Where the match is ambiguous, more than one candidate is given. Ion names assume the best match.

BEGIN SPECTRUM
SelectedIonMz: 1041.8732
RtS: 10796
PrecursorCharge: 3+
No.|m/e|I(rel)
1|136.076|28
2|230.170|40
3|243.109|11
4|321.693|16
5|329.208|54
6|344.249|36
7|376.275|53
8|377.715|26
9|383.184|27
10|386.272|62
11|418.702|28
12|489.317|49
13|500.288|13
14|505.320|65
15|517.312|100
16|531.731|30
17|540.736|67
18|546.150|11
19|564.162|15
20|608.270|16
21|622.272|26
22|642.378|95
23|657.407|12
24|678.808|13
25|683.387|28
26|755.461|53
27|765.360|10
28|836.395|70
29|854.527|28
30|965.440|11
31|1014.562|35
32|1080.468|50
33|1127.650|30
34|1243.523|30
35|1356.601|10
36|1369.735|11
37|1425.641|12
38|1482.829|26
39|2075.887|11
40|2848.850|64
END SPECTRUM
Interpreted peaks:
- y1 +K(+229.16), 376.28
- y2 +E, 505.32
- y3 +H, 642.38
- y3++, 321.69
- y4 +L, 755.46
- y5 +V, 854.53
- y6 +C(+57.02), 1014.56
- y7 +L, 1127.65
- y9 +NQ, 1369.74
- y10 +L, 1482.83
- b1 +(+229.16)-R, 386.27
- b2 +M, 517.31
- b4 +PC(+47.98), 765.36
- b4++, 383.18
- b5 +A, 836.40
- b5++, 418.70
- b6 +E, 965.44
- b7 +D, 1080.47
- b7++, 540.74
- b8 +Y, 1243.52
- b8++, 622.27
- b9 +L, 1356.60
- b9++, 678.81
- b2-NH3, 500.29
- b7-H2O++, 531.73
- b10-H2O, 1425.64
- a2, 489.32
- NQ internal, 243.11
- PC(+47.98)AED internal, 564.16
- imm Y, 136.08
- cleaved tag, 230.17
Interpretation: (+229.16)-RMPC(+47.98)AEDYLSVVLNQLC(+57.02)VLHEK(+229.16)
How sure: 0.90
Mods: a TMT 6/10/11-plex tag on the N-terminus, trioxidation on C4, carbamidomethylation on C17 and a TMT 6/10/11-plex tag on K22; Monoisotopic mass: 3122.5968 Da; Intensity explained: 81%; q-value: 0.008; Observed mass: 3122.598 Da; Order not fixed by the main ion series: P3-C4, S10-V12, N14-Q15

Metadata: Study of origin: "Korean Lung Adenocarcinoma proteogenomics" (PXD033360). Species sampled: Homo sapiens. Sample details: material: lung tissue; clinical group: never-smoker lung adenocarcinoma without EGFR or ALK alteration; extract: tryptic peptides, high-pH reversed-phase fraction, global proteome; fraction: 17. The digesting enzyme was trypsin. Peptides were fragmented with HCD and the spectra were recorded on Q Exactive.